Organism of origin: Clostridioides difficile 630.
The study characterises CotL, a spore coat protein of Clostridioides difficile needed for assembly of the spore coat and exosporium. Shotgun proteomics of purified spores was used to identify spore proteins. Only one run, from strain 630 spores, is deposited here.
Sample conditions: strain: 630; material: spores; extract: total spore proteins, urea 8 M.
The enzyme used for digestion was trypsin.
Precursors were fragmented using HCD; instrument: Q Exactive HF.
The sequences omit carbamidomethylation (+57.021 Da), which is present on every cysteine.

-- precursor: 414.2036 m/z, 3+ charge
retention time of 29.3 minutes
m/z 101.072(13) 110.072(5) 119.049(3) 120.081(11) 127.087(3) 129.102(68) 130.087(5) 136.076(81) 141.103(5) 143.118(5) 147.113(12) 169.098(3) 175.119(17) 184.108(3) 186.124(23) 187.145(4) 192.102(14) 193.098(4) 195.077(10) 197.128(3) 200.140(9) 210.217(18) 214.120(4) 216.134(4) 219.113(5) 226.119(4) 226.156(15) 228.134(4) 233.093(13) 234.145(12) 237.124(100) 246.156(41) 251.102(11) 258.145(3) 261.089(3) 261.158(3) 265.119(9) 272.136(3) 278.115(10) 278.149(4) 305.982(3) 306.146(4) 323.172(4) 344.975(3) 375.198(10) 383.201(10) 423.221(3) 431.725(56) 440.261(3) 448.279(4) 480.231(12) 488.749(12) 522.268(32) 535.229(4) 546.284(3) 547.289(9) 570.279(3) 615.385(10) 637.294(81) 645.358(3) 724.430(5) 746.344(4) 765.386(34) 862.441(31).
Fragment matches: 175.119 (y1), 246.156 (y2), 375.198 (y3), 522.268 (y4), 637.294 (y5), 765.386 (y6), 383.201 (y6++), 862.441 (y7), 431.725 (y7++), 488.749 (y8++), 570.279 (y9++), 265.119 (b2), 480.231 (y8-NH3++), 237.124 (a2), 226.156 (int(PK)), 278.115 (int(YN)), 120.081 (imm. F), 136.076 (imm. Y)
First choice: TYNPKDFEAR
Probability correct: 99%
PTMs: none; Monoisotopic mass: 1239.5884 Da; Precursor mass error: +0.5 ppm; Matched intensity: 62%; Bonds covered: 9 of 9; Source protein: Valine--tRNA ligase (valS, Q180A1); Protein positions: 9-18; Order taken from the database: none